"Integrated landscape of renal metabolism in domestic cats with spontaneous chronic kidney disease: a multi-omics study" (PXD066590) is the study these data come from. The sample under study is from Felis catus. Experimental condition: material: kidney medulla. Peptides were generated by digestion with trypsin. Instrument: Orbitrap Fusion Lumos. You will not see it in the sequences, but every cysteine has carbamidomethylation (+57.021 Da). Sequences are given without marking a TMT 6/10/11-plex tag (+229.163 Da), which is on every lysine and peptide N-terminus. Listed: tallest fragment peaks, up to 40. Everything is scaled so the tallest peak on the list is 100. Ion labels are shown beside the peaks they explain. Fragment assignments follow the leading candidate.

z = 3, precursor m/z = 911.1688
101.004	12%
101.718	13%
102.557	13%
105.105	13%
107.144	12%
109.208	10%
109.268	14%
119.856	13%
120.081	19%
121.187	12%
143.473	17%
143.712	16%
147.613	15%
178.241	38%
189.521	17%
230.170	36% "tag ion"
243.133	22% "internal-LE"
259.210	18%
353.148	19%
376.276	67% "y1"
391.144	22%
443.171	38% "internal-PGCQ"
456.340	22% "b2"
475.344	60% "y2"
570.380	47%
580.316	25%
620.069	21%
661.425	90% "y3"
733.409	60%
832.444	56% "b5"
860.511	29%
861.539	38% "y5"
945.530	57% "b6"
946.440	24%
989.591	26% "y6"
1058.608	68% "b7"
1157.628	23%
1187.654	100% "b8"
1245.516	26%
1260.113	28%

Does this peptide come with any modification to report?
Nope.

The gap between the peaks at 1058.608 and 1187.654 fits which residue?
Peak-to-peak difference 129.046; matches glutamate (E), residue mass 129.043.

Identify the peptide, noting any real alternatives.
LLCESLLEPGCQLQSLWVK (secure, 99%)

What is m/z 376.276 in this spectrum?
Identity of m/z 376.276: y1 - the last residue (K), charge 1+.

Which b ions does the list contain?
b2, b5, b6, b7 and b8.

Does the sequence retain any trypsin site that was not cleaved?
Zero missed sites.